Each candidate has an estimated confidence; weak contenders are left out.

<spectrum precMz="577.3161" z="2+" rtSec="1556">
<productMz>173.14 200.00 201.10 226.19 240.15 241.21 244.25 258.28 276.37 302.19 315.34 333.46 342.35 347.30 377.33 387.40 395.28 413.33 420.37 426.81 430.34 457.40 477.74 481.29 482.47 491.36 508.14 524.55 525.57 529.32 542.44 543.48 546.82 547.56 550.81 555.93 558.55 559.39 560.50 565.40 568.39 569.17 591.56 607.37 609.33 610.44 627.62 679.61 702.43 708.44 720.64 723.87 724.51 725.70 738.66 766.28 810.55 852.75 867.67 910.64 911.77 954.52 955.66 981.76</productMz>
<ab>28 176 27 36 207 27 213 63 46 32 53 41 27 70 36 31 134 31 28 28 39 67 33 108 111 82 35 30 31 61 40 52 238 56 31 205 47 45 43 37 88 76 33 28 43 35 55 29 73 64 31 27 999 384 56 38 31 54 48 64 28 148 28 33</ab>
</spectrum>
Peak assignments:
| m/z | ion |
|---|---|
| 244.25 | y(2) +PK |
| 315.34 | y(3) +A |
| 457.40 | y(5) +AA |
| 627.62 | y(7) +AV |
| 724.51 | y(8) +P |
| 852.75 | y(9) +K |
| 981.76 | y(10) +E |
| 491.36 | y(10) 2+ |
| 173.14 | b(1) +[Carbamyl]-E |
| 302.19 | b(2) +E |
| 430.34 | b(3) +K |
| 910.64 | b(9) |
| 482.47 | y(10)-H2O 2+ |
| 413.33 | b(3)-NH3 |
| 568.39 | prec-H2O 2+ |
| 725.70 | y(8) isotope |
| 911.77 | b(9) isotope |
Best match: [Carbamyl]-EEKPAVAAAPK
Confidence: 0.90
PTMs: carbamylation on the N-terminus | Mass error: +3.3 ppm | Residues the ladder does not order: A5-V6, P10-K11

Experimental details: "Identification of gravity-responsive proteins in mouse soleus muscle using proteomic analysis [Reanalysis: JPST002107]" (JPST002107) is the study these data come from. Origin (species): Mus musculus. Experimental condition: strain: C57BL/6J; material: soleus muscle; treatment: spaceflight. Protease: trypsin. The measurements were made on LTQ Orbitrap Elite. MS2 resolution: low (0.5 m/z tolerance).